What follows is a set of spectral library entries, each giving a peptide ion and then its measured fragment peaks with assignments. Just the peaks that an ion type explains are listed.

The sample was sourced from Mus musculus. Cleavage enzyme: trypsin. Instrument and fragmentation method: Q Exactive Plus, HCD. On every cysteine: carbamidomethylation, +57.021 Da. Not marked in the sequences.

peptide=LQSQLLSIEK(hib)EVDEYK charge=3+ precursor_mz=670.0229
102.055=352 "imm(E)"
129.102=325 "y1-H2O"
130.086=358 "y1-NH3"
136.076=780 "imm(Y)"
147.113=573 "y1"
173.129=579 "internal LS-CO"
183.113=190 "internal LS-H2O"
201.124=444 "internal LS"
216.099=809 "internal QS"
225.124=217 "b2-NH3"
227.176=142 "internal LL"
229.119=147 "internal EV"
242.150=733 "b2"
245.077=361 "internal DE"
310.176=999 "y2"
316.186=155 "internal EK(hib)-CO"
326.133=157 "internal EVD-H2O"
329.182=843 "b3"
344.148=317 "internal EVD"
344.184=322 "internal EK(hib)"
421.209=366 "y3-H2O"
442.267=260 "internal SQLL"
457.241=433 "b4"
554.243=885 "y4"
570.325=624 "b5"
653.315=896 "y5"
764.347=211 "y6-H2O"
782.362=856 "y6"
996.489=763 "y7"
1107.520=307 "y8-H2O"
1125.524=475 "y8"
1325.656=180 "y10"
Reliability: high, 90%